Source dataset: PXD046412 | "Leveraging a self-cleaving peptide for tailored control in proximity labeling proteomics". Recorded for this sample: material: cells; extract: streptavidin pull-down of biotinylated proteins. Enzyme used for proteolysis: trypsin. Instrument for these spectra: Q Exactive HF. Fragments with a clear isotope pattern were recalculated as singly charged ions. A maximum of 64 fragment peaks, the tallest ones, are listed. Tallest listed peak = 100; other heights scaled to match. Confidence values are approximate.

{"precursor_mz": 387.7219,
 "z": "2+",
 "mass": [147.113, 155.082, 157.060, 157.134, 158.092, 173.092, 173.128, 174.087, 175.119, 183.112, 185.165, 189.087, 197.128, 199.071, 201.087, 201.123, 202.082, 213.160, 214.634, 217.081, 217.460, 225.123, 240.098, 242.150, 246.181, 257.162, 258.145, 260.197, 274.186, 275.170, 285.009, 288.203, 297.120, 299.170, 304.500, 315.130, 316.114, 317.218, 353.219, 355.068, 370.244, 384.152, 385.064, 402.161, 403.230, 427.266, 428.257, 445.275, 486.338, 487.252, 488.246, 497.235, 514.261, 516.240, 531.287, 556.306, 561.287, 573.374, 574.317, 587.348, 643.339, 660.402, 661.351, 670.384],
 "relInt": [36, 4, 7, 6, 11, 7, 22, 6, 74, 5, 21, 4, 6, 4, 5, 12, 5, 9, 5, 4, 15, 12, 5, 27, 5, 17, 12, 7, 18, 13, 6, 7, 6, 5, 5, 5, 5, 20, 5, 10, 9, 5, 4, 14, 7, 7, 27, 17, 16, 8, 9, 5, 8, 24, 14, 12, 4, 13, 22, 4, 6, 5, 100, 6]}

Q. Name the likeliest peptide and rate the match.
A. {"LSEQGLK": 0.99}

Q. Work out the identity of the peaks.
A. 147.113 = y(1), 260.197 = y(2), 317.218 = y(3), 445.275 = y(4), 574.317 = y(5), 661.351 = y(6), 201.123 = b(2), 427.266 = y(4)-H2O, 556.306 = y(5)-H2O, 643.339 = y(6)-H2O, 183.112 = b(2)-H2O, 497.235 = b(5)-H2O, 173.128 = a(2), 297.120 = int(EQG-H2O), 299.170 = int(QGL), 315.130 = int(EQG), 402.161 = int(SEQG)

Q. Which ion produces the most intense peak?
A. The annotation at m/z 661.351 is y(6), which stands for the last 6 residues (SEQGLK), charge 1+.

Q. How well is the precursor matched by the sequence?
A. Theoretical m/z = 387.7214, thus error = +1.2 ppm.

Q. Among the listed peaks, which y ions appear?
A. y1, y2, y3, y4, y5 and y6.